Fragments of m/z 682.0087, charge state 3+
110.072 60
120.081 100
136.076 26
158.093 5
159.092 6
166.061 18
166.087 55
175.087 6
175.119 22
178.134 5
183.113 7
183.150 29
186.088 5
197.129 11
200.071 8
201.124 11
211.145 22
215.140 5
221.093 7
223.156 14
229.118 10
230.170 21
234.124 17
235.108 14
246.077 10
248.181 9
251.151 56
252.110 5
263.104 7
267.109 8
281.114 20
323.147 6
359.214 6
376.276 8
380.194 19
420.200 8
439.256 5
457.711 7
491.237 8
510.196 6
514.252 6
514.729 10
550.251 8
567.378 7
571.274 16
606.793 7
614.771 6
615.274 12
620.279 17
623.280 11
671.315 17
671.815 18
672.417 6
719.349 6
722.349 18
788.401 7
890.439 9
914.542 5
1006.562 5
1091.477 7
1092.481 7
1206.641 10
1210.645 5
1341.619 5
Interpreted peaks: 110.072 is imm(H); 120.081 is imm(F); 158.093 is internal NA-CO; 166.087 is y1; 183.150 is internal PL-CO; 186.088 is internal NA; 197.129 is internal VP; 201.124 is internal EV-CO; 211.145 is internal PL; 223.156 is a2; 229.118 is internal EV; 251.151 is b2; 252.110 is internal HN; 263.104 is y2-H2O; 267.109 is internal HE; 281.114 is y2; 323.147 is internal AHN; 380.194 is b3; 420.200 is internal PAHN; 439.256 is internal EVPL; 491.237 is internal PAHNA; 510.196 is internal HEQD; 514.252 is b9++; 571.274 is b10++; 606.793 is b11++; 620.279 is internal PAHNAE; 623.280 is b5; 671.315 is b12++; 671.815 is b12++ 13C; 722.349 is b6; 890.439 is b8; 1341.619 is b12
Rank 1: LHEQDVPAHNAEVPLLDF (very strong, 99%)
Calculated mass: 2043.0062 Da
Backbone bonds with an ion: 11 of 17
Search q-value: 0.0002
Neutral mass: 2043.004 Da

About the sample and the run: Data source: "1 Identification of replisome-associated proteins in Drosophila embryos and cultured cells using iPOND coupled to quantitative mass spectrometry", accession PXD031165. The sample was obtained from Drosophila melanogaster. The sample: extract: iPOND streptavidin pull-down of EdU-labelled nascent chromatin; multiplexed conditions: EdU pulse and thymidine chase replicates. Digested with trypsin. These are HCD spectra.